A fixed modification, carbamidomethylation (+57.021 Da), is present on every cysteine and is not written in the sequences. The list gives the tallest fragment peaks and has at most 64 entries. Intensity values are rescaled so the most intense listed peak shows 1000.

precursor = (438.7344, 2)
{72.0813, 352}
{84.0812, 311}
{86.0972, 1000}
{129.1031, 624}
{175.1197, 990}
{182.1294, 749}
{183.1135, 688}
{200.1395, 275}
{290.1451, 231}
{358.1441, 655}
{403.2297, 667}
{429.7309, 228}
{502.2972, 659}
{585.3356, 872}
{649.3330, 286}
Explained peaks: 175.1197 is y1 +R, 290.1451 is y2 +D, 403.2297 is y3 +I, 502.2972 is y4 +V, 649.3330 is y5 +M(ox), 585.3356 is y5-CH4SO, 358.1441 is b3-NH3, 200.1395 is a2, 429.7309 is precursor-H2O^2, 72.0813 is immonium V, 86.0972 is immonium L/I
Best match: QVM(ox)VIDR [very strong]
PTMs: oxidation on M3
Cleavages seen: 5 of 6
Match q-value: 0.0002
Measured neutral mass: 875.454 Da

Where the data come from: The origin of the sample is Microbacterium sp. Shotgun proteomics of the bacterium Microbacterium sp. Viu2A exposed to 10 µM uranyl nitrate versus an unexposed control. Cells were sampled 30 min, 4 h and 24 h after exposure, and proteins were identified against a database derived from the strain's complete genome. Conditions of this sample: strain: Viu2A. Digest: trypsin. Mass spectrometer: Q Exactive HF.